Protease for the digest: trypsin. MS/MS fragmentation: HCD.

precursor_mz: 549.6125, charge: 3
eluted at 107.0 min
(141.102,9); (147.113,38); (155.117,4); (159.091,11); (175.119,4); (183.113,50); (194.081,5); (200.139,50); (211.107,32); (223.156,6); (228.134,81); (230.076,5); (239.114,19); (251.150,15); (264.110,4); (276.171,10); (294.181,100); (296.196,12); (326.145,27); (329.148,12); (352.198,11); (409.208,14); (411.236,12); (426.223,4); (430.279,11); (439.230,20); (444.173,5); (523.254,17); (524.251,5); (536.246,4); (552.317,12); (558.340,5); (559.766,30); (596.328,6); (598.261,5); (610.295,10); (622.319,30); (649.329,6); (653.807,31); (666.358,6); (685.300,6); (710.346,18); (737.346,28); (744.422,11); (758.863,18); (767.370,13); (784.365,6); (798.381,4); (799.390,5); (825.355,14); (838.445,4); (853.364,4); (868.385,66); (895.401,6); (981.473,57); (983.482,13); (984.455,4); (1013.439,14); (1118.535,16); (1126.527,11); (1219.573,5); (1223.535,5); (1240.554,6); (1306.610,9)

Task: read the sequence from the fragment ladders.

The precursor m/z of 549.6125 at charge 3+ translates to a neutral mass of 1645.816 Da.

y series, read from the C-terminus, beginning at water plus a proton (19.018):
y1 147.113: +128.095 = K
y2 294.181: +147.068 = F
y3 409.208: +115.027 = D
y4 523.254: +114.046 = N
y5 622.319: +99.065 = V
y6 737.346: +115.027 = D
y7 868.385: +131.039 = M
y8 981.473: +113.088 = L/I
y9 1118.535: +137.062 = H
y10 1219.573: +101.038 = T
y11 1306.610: +87.037 = S
Between the last y ion and the whole peptide (MH+): 340.21 = a gap, left open

b series from the N-terminal end, starting value H+ (1.007):
b2 228.134: +227.127 = a gap that could be A + R, or L/I + N, or Q + V
b? 666.358: +438.224 = a gap, left open

From b 228.134, y 1306.610 and the neutral mass: 113.09 = L/I

From these steps alone: {227.127}LSTHLMDVNDFK. L is written for L/I.

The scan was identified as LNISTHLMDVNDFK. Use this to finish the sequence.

227.127: LN, 227.127 by calculation
Peptide mass: 1645.813 Da (calculated).

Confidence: near certain, 99%
Annotated peaks:
294.181 → y2
228.134 → b2
868.385 → y7
981.473 → y8
200.139 → a2
147.113 → y1
211.107 → b2-NH3
653.807 → y11++
559.766 → y9++
622.319 → y5
737.346 → y6
326.145 → int STH
439.230 → int ISTH
239.114 → int TH
710.346 → y12++
758.863 → y13-NH3++
523.254 → y4
1118.535 → y9
251.150 → int HL
409.208 → y3
767.370 → y13++
329.148 → int DVN
352.198 → int THL
276.171 → y2-H2O
610.295 → y10++
1306.610 → y11
649.329 → b6-NH3
666.358 → b6
223.156 → int HL-CO
230.076 → int ND
444.173 → int DVND
1219.573 → y10